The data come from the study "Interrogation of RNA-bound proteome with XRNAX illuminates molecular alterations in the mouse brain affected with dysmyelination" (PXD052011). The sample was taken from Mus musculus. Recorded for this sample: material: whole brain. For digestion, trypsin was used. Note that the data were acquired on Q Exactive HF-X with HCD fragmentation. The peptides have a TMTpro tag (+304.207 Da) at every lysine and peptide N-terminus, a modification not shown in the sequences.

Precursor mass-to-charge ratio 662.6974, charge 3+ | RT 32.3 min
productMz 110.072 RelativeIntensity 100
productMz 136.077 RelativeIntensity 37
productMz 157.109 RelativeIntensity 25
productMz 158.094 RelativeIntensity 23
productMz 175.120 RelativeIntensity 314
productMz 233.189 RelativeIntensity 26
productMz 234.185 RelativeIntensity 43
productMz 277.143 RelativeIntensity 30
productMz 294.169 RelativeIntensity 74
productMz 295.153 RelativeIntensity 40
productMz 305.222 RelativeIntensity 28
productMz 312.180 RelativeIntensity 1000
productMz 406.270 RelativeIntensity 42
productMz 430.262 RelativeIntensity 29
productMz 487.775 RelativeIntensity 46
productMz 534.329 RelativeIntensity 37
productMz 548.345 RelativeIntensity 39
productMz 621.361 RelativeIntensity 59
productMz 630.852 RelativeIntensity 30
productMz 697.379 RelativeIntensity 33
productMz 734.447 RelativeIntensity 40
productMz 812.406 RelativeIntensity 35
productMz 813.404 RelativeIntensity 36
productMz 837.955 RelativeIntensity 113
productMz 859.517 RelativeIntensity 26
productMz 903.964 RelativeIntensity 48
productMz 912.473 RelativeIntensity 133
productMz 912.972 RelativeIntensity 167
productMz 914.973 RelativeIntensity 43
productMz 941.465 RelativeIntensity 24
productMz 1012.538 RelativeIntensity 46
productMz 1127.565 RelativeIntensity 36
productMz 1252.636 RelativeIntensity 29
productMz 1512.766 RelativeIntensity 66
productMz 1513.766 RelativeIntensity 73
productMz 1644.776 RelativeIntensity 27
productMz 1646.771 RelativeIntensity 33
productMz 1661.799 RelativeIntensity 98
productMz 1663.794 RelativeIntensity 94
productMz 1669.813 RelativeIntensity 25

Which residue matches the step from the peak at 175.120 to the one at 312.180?
Difference 137.060, in line with histidine (H) (residue mass 137.059).

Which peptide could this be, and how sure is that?
TQSIYDDKN(+0.98)HR
Posterior probability: 99%

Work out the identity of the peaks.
[(110.072, "immonium H"), (136.077, "immonium Y"), (157.109, "y1-H2O"), (158.094, "y1-NH3"), (175.120, "y1"), (294.169, "y2-H2O"), (295.153, "y2-NH3"), (312.180, "y2"), (406.270, "b1"), (430.262, "y4^2+"), (487.775, "y5^2+"), (534.329, "b2"), (548.345, "internal DK"), (621.361, "b3"), (734.447, "b4"), (837.955, "b9^2+"), (859.517, "y4"), (1012.538, "b6"), (1127.565, "b7"), (1252.636, "y7")]

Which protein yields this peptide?
Excitatory amino acid transporter 2 (Slc1a2, P43006), residues 518 to 528 (other genes whose proteins hold it: 1).

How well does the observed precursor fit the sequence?
By calculation the m/z is 662.6894, which means an error of +12.1 ppm.

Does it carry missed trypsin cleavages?
Cleavage did not occur after K8; the total is 1.